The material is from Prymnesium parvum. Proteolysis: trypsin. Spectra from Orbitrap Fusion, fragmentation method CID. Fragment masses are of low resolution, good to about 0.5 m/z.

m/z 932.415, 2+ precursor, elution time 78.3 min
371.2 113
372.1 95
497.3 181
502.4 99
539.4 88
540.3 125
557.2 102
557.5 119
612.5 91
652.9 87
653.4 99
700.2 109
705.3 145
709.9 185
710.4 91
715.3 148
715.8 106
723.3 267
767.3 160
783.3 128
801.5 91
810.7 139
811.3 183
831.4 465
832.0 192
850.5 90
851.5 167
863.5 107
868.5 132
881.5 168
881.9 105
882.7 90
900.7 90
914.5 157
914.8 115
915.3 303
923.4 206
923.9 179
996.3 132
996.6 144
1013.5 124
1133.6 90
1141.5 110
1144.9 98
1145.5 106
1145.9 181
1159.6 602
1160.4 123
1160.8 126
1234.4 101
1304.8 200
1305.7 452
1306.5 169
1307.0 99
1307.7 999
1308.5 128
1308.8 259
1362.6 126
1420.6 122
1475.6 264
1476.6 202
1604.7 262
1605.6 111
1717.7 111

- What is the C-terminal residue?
  It is lysine (K).

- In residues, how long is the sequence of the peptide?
  Number of residues: 15.

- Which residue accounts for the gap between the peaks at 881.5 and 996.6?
  Difference 115.1, in line with aspartate (D) (residue mass 115.0).

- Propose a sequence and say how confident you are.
  GWSDC[Carbamidomethyl]VYDNHQIELK
Conf.: 0.99
Other possibilities: nothing close

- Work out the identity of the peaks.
  502.4	y4
881.5	y7
996.6	y8
1159.6	y9
709.9	y11²⁺
705.3	b6
1234.4	b10
1362.6	b11
1475.6	b12
1604.7	b13
1717.7	b14
863.5	y7-H2O
767.3	y6 or y12²⁺
923.4	precursor-H2O²⁺
1160.4	y9 13C
1476.6	b12 13C
1605.6	b13 13C

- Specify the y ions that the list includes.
  y4, y7, y8, y9 and y11.

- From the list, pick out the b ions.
  b6, b10, b11, b12, b13 and b14.

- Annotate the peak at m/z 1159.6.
  m/z: 1159.6 | Ion: y9 | Description: the last 9 residues (YDNHQIELK), charge 1+